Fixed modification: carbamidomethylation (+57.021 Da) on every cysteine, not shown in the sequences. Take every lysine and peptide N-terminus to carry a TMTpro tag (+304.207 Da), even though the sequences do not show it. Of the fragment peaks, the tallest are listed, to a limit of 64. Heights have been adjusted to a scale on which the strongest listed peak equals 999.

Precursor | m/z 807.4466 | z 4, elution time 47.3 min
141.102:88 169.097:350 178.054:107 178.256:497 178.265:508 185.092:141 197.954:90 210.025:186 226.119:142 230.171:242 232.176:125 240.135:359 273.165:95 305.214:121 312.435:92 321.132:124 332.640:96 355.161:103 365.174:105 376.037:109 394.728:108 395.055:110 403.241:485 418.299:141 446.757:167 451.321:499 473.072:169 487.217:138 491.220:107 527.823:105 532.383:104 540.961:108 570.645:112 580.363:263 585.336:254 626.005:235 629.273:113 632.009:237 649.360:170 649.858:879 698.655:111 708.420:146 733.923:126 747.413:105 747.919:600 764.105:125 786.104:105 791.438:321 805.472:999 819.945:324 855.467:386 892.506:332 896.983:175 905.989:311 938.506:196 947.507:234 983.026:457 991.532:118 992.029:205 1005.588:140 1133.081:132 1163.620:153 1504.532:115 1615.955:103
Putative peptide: TDKTDEPVSGATTAPAALSPQEK
Estimated probability: 99%
Close rivals: none close
Precursor mass error: +0.7 ppm; Explained intensity: 61%; Cleavages seen: 15 of 22; Protein match: Tensin-1 (Tns1, E9Q0S6); Species: Mus musculus; Measured neutral mass: 3225.757 Da
Ions assigned:
141.102,internal AP-CO
169.097,internal AP
185.092,internal SP
226.119,internal PQ
240.135,internal APA
305.214,whole tag
355.161,internal PQE
394.728,y4-NH3(2+)
403.241,y4(2+)
446.757,y5(2+)
451.321,y1
527.823,b4(2+)
580.363,y2
585.336,b5(2+)
649.858,b6(2+)
708.420,y3
747.919,b8(2+)
791.438,b9(2+)
805.472,y4
819.945,b10(2+)
855.467,b11(2+)
892.506,y5
896.983,b12-H2O(2+)
905.989,b12(2+)
947.507,b13-H2O(2+)
983.026,b14-H2O(2+)
992.029,b14(2+)
1005.588,y6

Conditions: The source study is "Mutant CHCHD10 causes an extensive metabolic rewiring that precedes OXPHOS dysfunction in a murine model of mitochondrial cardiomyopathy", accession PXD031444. Biological source: Mus musculus. Experimental condition: material: heart. enzyme=trypsin. Fragmentation by HCD; spectra measured on Orbitrap Fusion Lumos.